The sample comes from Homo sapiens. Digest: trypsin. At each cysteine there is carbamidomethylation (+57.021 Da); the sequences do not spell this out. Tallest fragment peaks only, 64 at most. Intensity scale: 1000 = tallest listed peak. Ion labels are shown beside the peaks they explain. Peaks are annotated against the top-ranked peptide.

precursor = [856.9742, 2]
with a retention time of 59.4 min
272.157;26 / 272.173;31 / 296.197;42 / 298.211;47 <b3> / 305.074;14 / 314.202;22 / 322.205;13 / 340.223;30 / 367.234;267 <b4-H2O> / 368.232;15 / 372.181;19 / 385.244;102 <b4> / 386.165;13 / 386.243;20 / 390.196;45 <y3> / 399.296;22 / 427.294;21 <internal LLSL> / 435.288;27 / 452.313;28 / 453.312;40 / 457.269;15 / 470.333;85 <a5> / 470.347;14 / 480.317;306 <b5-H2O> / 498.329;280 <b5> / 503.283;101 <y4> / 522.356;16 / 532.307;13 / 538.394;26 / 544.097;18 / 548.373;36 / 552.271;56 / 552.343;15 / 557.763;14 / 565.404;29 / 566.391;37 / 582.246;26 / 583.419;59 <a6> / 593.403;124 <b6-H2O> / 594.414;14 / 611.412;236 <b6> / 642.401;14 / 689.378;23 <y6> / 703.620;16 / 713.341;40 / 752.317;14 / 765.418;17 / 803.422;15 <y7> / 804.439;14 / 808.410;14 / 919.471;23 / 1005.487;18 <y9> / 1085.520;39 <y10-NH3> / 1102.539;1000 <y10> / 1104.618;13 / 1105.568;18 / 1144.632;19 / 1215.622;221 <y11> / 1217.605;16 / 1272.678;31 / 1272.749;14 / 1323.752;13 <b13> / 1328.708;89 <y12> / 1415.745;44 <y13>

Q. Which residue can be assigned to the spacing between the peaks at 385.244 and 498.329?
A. The gap comes to 113.085. The residue that fits is leucine or isoleucine (L/I), residue mass 113.084.

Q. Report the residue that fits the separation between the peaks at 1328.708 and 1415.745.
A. The two peaks differ by 87.037; this matches serine (S), residue mass 87.032.

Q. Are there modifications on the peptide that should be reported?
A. No, nothing to report.

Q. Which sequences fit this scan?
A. ALLSLLPSDNSVIQDK, probability 0.99